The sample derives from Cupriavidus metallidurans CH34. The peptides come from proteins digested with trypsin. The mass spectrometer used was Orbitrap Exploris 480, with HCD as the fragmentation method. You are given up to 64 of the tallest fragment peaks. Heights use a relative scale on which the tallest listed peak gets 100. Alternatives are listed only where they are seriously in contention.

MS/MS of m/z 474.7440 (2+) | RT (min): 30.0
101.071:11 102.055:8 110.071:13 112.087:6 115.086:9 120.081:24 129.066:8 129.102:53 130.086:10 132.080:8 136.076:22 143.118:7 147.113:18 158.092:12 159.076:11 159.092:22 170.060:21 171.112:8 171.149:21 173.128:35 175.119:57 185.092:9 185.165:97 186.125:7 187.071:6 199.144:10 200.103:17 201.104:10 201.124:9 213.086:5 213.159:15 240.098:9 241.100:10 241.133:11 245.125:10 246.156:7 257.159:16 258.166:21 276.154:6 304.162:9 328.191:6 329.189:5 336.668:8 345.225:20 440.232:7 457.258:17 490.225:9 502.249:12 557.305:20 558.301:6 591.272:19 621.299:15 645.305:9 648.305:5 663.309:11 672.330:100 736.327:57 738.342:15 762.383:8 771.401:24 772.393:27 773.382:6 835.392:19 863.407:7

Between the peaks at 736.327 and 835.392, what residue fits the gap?
Gap: 99.065 | Match: valine (V) | Residue mass: 99.068

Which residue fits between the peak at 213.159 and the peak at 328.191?
Peak-to-peak difference 115.032; matches aspartate (D), residue mass 115.027.

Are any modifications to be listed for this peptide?
Yes. On the peptide: oxidation on M4.

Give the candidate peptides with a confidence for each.
LVDM(ox)EGIR (prob. 99%)

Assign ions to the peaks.
175.119 -> y1, 345.225 -> y3, 621.299 -> y5, 736.327 -> y6, 835.392 -> y7, 213.159 -> b2, 328.191 -> b3, 158.092 -> y1-NH3, 557.305 -> y5-CH4SO, 672.330 -> y6-CH4SO, 771.401 -> y7-CH4SO, 185.165 -> a2, 102.055 -> Imm-E, 112.087 -> Imm-R-NH3

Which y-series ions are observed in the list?
y1, y3, y5, y6 and y7.